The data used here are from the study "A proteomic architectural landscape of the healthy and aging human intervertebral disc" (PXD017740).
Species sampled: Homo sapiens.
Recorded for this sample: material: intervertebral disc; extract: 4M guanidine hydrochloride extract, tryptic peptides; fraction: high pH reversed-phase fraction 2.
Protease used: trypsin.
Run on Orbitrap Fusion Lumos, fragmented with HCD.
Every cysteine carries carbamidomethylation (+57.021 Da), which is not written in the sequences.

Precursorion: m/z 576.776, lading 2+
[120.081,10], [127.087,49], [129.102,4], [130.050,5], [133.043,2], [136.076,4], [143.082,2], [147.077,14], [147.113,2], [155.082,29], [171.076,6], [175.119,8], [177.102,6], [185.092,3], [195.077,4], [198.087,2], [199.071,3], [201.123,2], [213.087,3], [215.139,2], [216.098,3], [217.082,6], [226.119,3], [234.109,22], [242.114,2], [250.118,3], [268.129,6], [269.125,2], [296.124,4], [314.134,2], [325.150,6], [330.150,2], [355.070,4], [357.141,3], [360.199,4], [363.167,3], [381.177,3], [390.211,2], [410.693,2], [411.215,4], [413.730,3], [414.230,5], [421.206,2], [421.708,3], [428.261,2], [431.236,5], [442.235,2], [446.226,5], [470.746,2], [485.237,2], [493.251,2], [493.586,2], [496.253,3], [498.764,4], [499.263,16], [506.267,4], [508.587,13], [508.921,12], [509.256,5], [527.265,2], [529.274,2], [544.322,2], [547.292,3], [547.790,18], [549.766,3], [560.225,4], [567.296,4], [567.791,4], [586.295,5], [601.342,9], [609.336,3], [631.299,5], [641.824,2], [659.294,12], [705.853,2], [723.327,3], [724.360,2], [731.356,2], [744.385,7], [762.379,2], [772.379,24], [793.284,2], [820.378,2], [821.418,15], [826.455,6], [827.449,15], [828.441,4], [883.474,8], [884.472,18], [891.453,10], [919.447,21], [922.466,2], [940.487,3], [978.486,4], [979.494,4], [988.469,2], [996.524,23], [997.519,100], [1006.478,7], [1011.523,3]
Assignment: RENCVLFSQ
Probability correct: 98%
Runners-up: none
Chemical formula: C48H77N15O16S
Calculated mass: 1151.5393 Da
Share of listed intensity explained: 24%
Backbone bonds with an ion: 5 of 8
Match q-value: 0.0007
Assigned peaks:
* 772.38 = b6
* 234.11 = y2
* 919.45 = b7
* 147.08 = y1
* 659.29 = b5
* 891.45 = a7
* 120.08 = F immonium
* 1006.48 = b8
* 744.39 = a6
* 217.08 = y2-NH3
* 130.05 = y1-NH3
* 631.30 = a5
* 560.23 = b4
* 979.49 = a8 iso1
* 978.49 = a8
* 381.18 = y3
* 216.10 = y2-H2O
* 363.17 = y3-H2O
* 330.15 = b5 2+
* 269.13 = b2-NH3
* 988.47 = b8-H2O
* 133.04 = C(cam) immonium